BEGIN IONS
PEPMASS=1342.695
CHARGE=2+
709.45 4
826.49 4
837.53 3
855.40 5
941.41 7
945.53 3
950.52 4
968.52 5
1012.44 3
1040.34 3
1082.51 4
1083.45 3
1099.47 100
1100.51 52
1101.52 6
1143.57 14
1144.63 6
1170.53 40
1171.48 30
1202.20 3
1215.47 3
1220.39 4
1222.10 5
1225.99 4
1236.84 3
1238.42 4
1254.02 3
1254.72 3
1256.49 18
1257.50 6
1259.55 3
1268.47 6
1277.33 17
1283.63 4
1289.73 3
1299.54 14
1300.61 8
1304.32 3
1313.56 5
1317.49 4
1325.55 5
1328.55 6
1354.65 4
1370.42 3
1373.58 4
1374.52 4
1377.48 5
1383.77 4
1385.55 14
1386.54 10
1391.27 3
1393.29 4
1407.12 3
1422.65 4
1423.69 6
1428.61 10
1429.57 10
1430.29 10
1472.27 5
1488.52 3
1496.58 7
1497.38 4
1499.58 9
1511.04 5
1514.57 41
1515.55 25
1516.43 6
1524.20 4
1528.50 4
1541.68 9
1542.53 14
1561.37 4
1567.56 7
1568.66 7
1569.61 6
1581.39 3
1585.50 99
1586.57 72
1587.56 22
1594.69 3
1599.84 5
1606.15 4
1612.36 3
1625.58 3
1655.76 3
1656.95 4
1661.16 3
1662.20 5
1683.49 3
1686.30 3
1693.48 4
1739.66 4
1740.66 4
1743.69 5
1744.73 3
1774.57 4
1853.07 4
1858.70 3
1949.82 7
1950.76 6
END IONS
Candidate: LVNEKELDAMLEEAPGPINFTQLL - almost certain
Modified residues: none | Monoisotopic mass: 2683.3779 Da | Matched intensity: 69% | Backbone bonds with an ion: 10 of 23 | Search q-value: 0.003 | Protein match: EF-hand domain-containing protein (BEMITA_LOCUS13021, A0A9P0FA61) | Species: Bemisia tabaci | Precursor neutral mass: 2683.375 Da | Order not shown by the fragments: L1-L7, P15-G16, P17-I18, N19-L24
Fragment ions: 941.41 (b8) | 945.53 (y8) | 1012.44 (b9) | 1082.51 (y10-NH3) | 1083.45 (y10-NH3 13C) | 1099.47 (y10) | 1100.51 (y10 13C) | 1143.57 (b10) | 1144.63 (b10 13C) | 1170.53 (y11) | 1171.48 (y11 13C) | 1238.42 (b11-H2O) | 1256.49 (b11) | 1257.50 (b11 13C) | 1277.33 (b23^2 or y23-H2O^2) | 1299.54 (y12) | 1300.61 (y12 13C) | 1385.55 (b12) | 1386.54 (b12 13C) | 1428.61 (y13) | 1429.57 (y13 13C) | 1496.58 (b13-H2O) | 1514.57 (b13) | 1515.55 (b13 13C) | 1541.68 (y14) | 1567.56 (b14-H2O) | 1585.50 (b14) | 1586.57 (b14 13C) | 1655.76 (y15-NH3) | 1656.95 (y15-NH3 13C) | 1739.66 (b16) | 1740.66 (b16 13C) | 1743.69 (y16) | 1744.73 (y16 13C) | 1858.70 (y17) | 1949.82 (b18) | 1950.76 (b18 13C)

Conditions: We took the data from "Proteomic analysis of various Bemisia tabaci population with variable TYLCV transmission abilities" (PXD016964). This sample is of Bemisia tabaci origin. Adults ground in liquid nitrogen, TCA-acetone precipitation, urea solubilisation, DTT reduction, MMTS blocking, trypsin digestion, SPE desalting; nanoLC C18 on LTQ Orbitrap Velos, top-10 DDA, triplicate injections with blanks. Sample conditions: material: whole adult insects; medium: cotton seedlings. For digestion, trypsin was used. Instrument: LTQ Orbitrap Velos. The fragment scans are low resolution (about ±0.5 m/z).